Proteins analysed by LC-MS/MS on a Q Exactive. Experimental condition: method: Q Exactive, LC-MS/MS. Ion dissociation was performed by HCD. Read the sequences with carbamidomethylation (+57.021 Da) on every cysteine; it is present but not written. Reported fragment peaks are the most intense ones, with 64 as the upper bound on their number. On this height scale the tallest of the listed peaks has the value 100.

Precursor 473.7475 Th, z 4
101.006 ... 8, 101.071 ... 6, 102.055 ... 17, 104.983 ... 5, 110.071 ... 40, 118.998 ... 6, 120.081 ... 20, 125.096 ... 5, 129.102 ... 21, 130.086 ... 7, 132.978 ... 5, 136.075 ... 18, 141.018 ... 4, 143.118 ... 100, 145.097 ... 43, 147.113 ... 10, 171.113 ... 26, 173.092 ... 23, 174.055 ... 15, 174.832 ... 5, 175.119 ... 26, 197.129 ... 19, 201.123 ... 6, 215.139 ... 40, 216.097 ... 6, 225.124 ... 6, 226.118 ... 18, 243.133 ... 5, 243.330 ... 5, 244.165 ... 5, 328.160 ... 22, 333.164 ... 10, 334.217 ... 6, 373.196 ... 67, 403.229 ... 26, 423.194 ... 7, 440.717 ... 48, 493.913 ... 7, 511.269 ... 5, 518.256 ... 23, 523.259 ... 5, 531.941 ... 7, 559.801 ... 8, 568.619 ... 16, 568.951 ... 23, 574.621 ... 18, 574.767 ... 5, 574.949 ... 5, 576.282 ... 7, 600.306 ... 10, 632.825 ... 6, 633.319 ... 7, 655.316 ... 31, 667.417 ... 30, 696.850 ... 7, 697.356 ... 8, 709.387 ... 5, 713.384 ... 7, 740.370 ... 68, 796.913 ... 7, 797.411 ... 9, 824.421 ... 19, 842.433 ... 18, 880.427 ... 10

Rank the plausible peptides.
AVELSQLRDPQHDLDR
Assignment confidence: 99%
Next best: none in contention

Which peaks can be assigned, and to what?
y(1) 175.119; y(3) 403.229; y(4) 518.256; y(5) 655.316; y(5)(2+) 328.160; y(7) 880.427; y(7)(2+) 440.717; y(9)(2+) 576.282; y(10)(2+) 632.825; y(11)(2+) 696.850; y(12)(2+) 740.370; y(12)(3+) 493.913; y(13)(2+) 796.913; y(14)(3+) 574.621; b(2) 171.113; a(2) 143.118; int. LS 201.123; int. EL-CO 215.139; int. SQ 216.097; int. EL-H2O 225.124; int. PQ 226.118; int. EL 243.133; imm(Q) 101.071; imm(E) 102.055; imm(H) 110.071; y(11)(2+) 13C 697.356; y(13)(2+) 13C 797.411

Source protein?
Putative cytochrome b-c1 complex subunit Rieske-like protein 1 (UQCRFS1P1, P0C7P4), residues 198 to 213; the same sequence is also encoded elsewhere (other genes: 1).

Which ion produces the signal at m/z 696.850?
The peak at m/z 696.850 belongs to y(11)(2+), i.e. the last 11 residues (QLRDPQHDLDR), charge 2+.

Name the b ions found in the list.
b2.